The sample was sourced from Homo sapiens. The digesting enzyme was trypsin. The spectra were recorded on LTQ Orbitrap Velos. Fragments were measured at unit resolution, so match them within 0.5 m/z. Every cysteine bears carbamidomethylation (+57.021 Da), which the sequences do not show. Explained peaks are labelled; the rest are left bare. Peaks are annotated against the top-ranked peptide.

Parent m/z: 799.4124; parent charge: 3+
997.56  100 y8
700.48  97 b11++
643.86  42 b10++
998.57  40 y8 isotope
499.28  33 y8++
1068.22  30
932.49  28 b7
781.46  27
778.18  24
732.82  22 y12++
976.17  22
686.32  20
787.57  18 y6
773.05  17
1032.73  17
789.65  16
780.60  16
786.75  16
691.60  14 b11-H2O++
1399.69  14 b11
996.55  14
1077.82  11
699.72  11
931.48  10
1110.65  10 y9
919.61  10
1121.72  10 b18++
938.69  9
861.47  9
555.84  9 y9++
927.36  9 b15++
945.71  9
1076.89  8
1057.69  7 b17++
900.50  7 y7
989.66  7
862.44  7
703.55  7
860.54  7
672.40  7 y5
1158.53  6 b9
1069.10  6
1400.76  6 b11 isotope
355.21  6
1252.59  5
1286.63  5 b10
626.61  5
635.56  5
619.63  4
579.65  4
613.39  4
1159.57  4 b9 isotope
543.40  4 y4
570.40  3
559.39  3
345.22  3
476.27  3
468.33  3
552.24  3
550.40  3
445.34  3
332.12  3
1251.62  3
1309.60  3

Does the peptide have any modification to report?
Yes. Reportable: a heavy SILAC label on R4 and a heavy SILAC label on K19.

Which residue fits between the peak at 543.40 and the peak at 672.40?
Taking the difference yields 129.00, in agreement with glutamate (E), residue mass 129.04.

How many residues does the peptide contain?
A total of 19 residues.

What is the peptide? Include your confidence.
INDR[Label:13C(6)15N(4)]FEFPEQLPLDEFLQK[Label:13C(6)15N(2)]
Probability correct: 0.99

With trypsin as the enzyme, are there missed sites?
Count: 0.

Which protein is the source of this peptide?
Ubiquitin carboxyl-terminal hydrolase 7 (USP7, Q93009), residues 421 to 439.

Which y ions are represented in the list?
y4, y5, y6, y7, y8, y9 and y12.

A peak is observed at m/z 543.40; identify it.
The ion y4 gives the peak at m/z 543.40; it corresponds to the last 4 residues (FLQK), charge 1+.